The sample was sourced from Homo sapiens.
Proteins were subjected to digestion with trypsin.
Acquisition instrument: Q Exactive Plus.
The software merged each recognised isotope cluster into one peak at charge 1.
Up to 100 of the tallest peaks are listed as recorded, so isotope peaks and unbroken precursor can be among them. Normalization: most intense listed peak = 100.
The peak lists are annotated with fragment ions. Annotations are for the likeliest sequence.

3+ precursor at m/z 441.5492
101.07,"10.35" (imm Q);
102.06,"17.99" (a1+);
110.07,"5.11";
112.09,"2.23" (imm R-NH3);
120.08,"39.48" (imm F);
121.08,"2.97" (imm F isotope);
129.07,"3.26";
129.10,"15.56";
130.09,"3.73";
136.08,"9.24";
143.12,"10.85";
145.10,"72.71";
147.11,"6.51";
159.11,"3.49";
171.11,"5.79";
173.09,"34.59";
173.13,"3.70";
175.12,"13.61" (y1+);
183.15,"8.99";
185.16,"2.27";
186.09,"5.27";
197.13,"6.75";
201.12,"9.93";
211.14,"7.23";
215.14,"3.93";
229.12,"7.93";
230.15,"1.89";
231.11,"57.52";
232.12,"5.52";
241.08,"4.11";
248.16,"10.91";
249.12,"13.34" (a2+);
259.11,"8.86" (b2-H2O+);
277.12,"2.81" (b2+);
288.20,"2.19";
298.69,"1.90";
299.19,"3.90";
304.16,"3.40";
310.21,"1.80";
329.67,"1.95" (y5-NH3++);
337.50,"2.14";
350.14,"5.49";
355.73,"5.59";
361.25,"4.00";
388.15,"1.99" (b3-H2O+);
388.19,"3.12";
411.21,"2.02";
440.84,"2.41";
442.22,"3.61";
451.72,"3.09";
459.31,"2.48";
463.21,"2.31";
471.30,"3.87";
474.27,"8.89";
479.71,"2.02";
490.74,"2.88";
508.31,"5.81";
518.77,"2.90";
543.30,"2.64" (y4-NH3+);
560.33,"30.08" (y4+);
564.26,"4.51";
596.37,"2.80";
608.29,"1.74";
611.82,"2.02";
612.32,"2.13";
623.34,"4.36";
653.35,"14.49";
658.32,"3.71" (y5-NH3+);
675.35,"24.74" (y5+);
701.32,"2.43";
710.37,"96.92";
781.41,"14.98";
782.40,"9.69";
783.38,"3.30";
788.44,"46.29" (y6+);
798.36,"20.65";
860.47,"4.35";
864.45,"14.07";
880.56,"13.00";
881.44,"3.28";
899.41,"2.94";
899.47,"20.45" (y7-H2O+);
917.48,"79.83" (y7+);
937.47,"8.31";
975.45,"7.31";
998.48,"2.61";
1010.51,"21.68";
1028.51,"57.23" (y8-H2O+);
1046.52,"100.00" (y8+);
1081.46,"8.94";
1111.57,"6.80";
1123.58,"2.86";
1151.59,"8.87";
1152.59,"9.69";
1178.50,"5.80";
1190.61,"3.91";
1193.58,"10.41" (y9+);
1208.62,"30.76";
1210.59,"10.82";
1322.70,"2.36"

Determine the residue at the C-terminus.
R, that is, arginine.

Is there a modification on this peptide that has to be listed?
No, there is none to report.

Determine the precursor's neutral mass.
A neutral mass of 1321.626 Da follows from (m/z − 1.00728) × 3.

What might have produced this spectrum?
EFEELDTQRR, probability 99%